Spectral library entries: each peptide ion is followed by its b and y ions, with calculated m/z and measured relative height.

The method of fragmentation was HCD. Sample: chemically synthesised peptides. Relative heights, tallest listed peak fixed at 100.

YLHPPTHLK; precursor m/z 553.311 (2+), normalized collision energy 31
147.113	26 y1
260.197	6 y2
346.708	5 y6++
414.214	53 b3
415.238	34 y7++
423.716	7 b7++
480.259	5 b8++
511.266	17 b4
595.356	11 y5
692.409	100 y6
829.468	9 y7
846.426	4 b7
959.510	5 b8

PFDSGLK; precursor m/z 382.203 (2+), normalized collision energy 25
147.113	15 y1
245.128	8 b2
260.197	3 y2
317.218	4 y3
333.676	1 y6++
360.155	13 b3
404.250	25 y4
447.187	1 b4
504.209	9 b5
519.277	46 y5
617.293	3 b6
666.346	100 y6

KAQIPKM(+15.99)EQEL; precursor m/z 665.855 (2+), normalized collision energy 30
132.102	6 y1
200.139	13 b2
261.145	4 y2
328.198	22 b3
389.203	4 y3
407.236	1 b7++
441.282	100 b4
445.718	1 y7++
471.758	4 b8++
535.787	17 b9++
538.335	3 b5
566.289	5 y9++
600.308	29 b10++
793.376	4 y6
813.465	3 b7
890.429	98 y7
942.508	7 b8
1003.513	14 y8
1070.566	7 b9
1131.571	4 y9
1202.609	9 y10

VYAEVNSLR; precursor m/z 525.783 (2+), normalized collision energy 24
175.119	2 y1
263.139	46 b2
288.203	1 y2
294.677	1 y5++
334.176	10 b3
359.198	1 y6++
375.235	3 y3
394.717	3 y7++
463.219	7 b4
476.248	12 y8++
489.278	13 y4
562.287	2 b5
588.346	17 y5
676.330	1 b6
717.389	22 y6
788.426	100 y7
951.489	12 y8

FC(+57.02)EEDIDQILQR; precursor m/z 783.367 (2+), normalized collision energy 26
175.119	18 y1
303.178	29 y2
308.106	71 b2
416.262	52 y3
437.149	27 b3
529.346	23 y4
566.192	17 b4
657.404	29 y5
681.218	23 b5
709.833	25 y11++
772.431	84 y6
794.303	13 b6
885.515	36 y7
909.329	6 b7
1000.542	60 y8
1037.388	8 b8
1129.585	54 y9
1150.472	10 b9
1258.627	100 y10
1263.556	3 b10
1418.658	3 y11

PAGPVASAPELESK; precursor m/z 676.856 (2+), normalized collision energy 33
147.113	12 y1
169.097	57 b2
226.119	69 b3
234.145	51 y2
323.171	10 b4
363.187	18 y3
422.240	32 b5
476.271	24 y4
493.277	30 b6
564.301	26 y11++
580.309	7 b7
592.812	8 y12++
605.314	4 y5
628.330	2 y13++
651.346	13 b8
702.367	100 y6
748.399	1 b9
773.404	31 y7
860.436	79 y8
877.441	11 b10
931.473	90 y9
990.525	4 b11
1030.542	20 y10
1119.568	4 b12
1127.594	21 y11
1184.616	38 y12
1206.600	1 b13
1255.653	16 y13

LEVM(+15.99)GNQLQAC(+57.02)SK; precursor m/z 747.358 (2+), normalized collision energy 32
147.113	8 y1
234.145	28 y2
243.134	100 b2
342.202	25 b3
394.175	42 y3
465.213	65 y4
489.238	7 b4
576.760	15 y10++
593.271	39 y5
626.295	16 y11++
660.302	4 b6
706.355	36 y6
788.361	5 b7
834.414	15 y7
901.445	3 b8
948.457	14 y8
1005.478	68 y9
1029.503	1 b9
1100.541	1 b10
1152.514	24 y10
1251.582	11 y11
1380.625	1 y12

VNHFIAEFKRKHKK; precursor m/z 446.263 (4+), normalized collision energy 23
147.113	7 y1
214.119	11 b2
275.208	1 y2
306.169	2 b5++
324.547	27 y7+++
351.178	9 b3
362.863	2 b9+++
391.240	10 y9+++
412.783	3 y6++
428.935	2 y10+++
477.958	13 y11+++
486.317	18 y7++
498.246	8 b4
523.644	79 y12+++
545.979	22 b13+++
550.838	30 y8++
561.658	100 y13+++
586.357	63 y9++
611.330	6 b5
642.899	6 y10++
716.433	8 y11++
811.410	3 b7

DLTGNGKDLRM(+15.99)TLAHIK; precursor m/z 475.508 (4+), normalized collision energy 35
147.113	100 y1
229.118	30 b2
260.197	46 y2
277.158	3 y7+++
329.192	5 y8+++
366.887	5 y9+++
397.256	7 y3
466.934	5 y12+++
468.293	8 y4
493.284	3 y8++
504.949	6 y13+++
523.956	23 y14+++
549.826	46 y9++
557.638	74 y15+++
595.333	7 y16+++
607.340	13 y10++
699.898	12 y12++
756.919	6 y13++
785.430	4 y14++

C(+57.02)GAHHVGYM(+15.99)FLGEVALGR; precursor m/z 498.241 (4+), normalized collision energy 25
173.116	2 y3++
175.119	2 y1
208.634	6 y4++
232.140	23 y2
258.169	8 y5++
343.806	9 b9+++
345.224	41 y3
416.262	77 y4
430.523	1 b11+++
441.687	14 b8++
449.530	2 b12+++
515.205	97 b9++
515.330	32 y5
588.739	99 b10++
644.373	9 y6
645.281	25 b11++
673.792	42 b12++
701.394	65 y7
738.313	100 b13++
787.848	17 b14++
823.366	7 b15++

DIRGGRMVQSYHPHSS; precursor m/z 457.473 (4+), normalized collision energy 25
106.050	38 y1
193.082	52 y2
229.118	11 b2
282.630	11 y5++
328.185	8 b6++
330.141	14 y3
338.515	4 b9+++
364.162	3 y6++
427.194	70 y4
443.240	16 b8++
467.567	65 b12+++
507.269	26 b9++
545.604	98 b14+++
550.785	62 b10++
564.253	14 y5
574.615	28 b15+++
632.317	100 b11++
700.846	41 b12++

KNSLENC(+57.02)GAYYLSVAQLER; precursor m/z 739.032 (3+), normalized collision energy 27
175.119	9 y1
304.162	10 y2
308.674	1 y5++
330.177	1 b3
343.677	1 b6++
358.208	1 y6++
401.725	2 y7++
417.246	10 y3
423.692	1 b7++
443.261	2 b4
452.203	1 b8++
458.267	2 y8++
487.722	5 b9++
539.798	1 y9++
545.304	25 y4
569.253	9 b10++
572.304	5 b5
616.341	73 y5
621.330	1 y10++
650.785	9 b11++
686.347	2 b6
707.327	3 b12++
715.410	33 y6
750.843	3 b13++
802.442	100 y7
835.896	1 b15++
846.377	3 b7
899.925	1 b16++
903.399	4 b8
915.526	41 y8
974.436	28 b9
1078.589	19 y9
1137.499	35 b10
1241.652	6 y10
1300.563	16 b11
1413.647	2 b12
1500.679	1 b13
1529.742	1 y13